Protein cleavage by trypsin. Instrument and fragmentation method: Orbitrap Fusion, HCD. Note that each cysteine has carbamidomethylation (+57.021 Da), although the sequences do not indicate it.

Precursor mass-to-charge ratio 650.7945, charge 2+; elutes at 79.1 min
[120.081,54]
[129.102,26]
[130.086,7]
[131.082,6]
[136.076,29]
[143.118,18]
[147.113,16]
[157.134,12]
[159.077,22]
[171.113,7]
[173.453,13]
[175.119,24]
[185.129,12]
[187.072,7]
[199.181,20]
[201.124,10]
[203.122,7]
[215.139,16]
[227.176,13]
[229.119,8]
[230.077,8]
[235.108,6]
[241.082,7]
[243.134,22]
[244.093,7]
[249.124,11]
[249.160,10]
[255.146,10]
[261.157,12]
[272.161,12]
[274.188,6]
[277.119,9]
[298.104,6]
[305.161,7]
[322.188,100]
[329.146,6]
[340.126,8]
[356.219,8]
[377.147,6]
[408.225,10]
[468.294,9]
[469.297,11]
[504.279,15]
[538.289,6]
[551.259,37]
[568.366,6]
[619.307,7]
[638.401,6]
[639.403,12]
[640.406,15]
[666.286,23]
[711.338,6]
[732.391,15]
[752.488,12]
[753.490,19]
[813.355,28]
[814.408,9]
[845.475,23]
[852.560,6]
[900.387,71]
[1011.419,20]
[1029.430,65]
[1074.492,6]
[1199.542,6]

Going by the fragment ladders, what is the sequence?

Neutral precursor mass: 1299.574 Da, from m/z 650.7945 at charge 2+.

Series: y; read from: C-terminus; start: water plus a proton (19.018):
y1 175.119: +156.101 = R
y2 322.188: +147.069 = F
y4 551.259: +229.071 = a gap that may be D + N (this step gives no order)
y5 666.286: +115.027 = D
y6 813.355: +147.069 = F
y7 900.387: +87.032 = S
y8 1029.430: +129.043 = E
y10 1199.542: +170.112 = a gap that may be A + V, or G + L/I (this step gives no order)
Final y -> MH+: 101.04 = T

b ladder, read from the N-terminal end, beginning with a proton (1.007):
b2 159.077: +158.070 = a gap that may be A + S, or G + T (this step gives no order)
b3 272.161: +113.084 = L/I

b 159.077 plus y 1199.542 differs from the neutral mass plus two protons by 57.03 = G

Partial sequence: TGLESFD(229.071 Da)FR. Read L as L or I.

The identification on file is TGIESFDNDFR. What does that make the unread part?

229.071: ND, 229.070 by calculation
Peptide mass: 1299.573 Da (calculated).

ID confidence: almost certain, 99%
Annotation: 175.119 is y_1; 322.188 is y_2; 551.259 is y_4; 666.286 is y_5; 813.355 is y_6; 900.387 is y_7; 1029.430 is y_8; 1199.542 is y_10; 159.077 is b_2; 272.161 is b_3; 305.161 is y_2-NH3; 1011.419 is y_8-H2O; 131.082 is a_2; 143.118 is int. GI-CO; 171.113 is int. GI; 215.139 is int. IE-CO; 230.077 is int. DN; 235.108 is int. SF; 243.134 is int. IE; 377.147 is int. FDN; 120.081 is F immonium
Probably co-isolated: ENNVIIDISER [z=2] - 244.093 is b_2; 504.279 is y_4; 619.307 is y_5; 732.391 is y_6; 845.475 is y_7